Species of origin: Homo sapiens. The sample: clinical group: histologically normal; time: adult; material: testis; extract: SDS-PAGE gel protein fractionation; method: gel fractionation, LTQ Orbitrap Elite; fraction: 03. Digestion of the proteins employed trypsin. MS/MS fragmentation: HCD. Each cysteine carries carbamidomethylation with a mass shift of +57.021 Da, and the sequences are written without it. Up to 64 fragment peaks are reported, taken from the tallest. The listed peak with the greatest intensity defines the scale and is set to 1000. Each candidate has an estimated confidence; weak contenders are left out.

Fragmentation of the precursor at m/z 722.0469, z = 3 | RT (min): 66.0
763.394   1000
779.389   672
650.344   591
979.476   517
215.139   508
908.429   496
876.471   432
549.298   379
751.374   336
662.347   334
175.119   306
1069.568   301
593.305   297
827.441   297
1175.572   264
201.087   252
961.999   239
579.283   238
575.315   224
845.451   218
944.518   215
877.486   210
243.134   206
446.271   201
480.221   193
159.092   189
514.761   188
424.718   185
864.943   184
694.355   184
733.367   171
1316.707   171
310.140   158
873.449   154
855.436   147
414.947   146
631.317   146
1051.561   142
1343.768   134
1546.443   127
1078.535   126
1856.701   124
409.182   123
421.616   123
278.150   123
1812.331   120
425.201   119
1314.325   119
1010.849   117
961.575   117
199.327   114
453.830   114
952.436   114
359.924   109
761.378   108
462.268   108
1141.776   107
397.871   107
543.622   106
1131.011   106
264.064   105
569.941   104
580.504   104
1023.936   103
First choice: (ac)-ASAHAITGPPTELITSEVTAR
Confidence: almost certain, 99%
Modified residues: acetylation on the N-terminus
Bonds covered: 14 of 20
From protein: Collagen alpha-1(XIV) chain (COL14A1, Q05707)
Protein positions: 347-367
Explained peaks: 175.12 is y(1); 201.09 is b(2); 215.14 is internal IT; 243.13 is internal EL; 409.18 is b(4); 424.72 is b(9)^2+; 425.20 is internal PPTE; 446.27 is y(4); 480.22 is b(5); 514.76 is b(11)-H2O^2+; 575.32 is y(5); 579.28 is b(12)-H2O^2+; 593.31 is b(6); 650.34 is y(12)-NH3^2+; 662.35 is y(6); 694.36 is b(7); 733.37 is b(8)-H2O; 751.37 is b(8); 763.39 is y(7); 876.47 is y(8); 1175.57 is b(12); 1316.71 is y(12)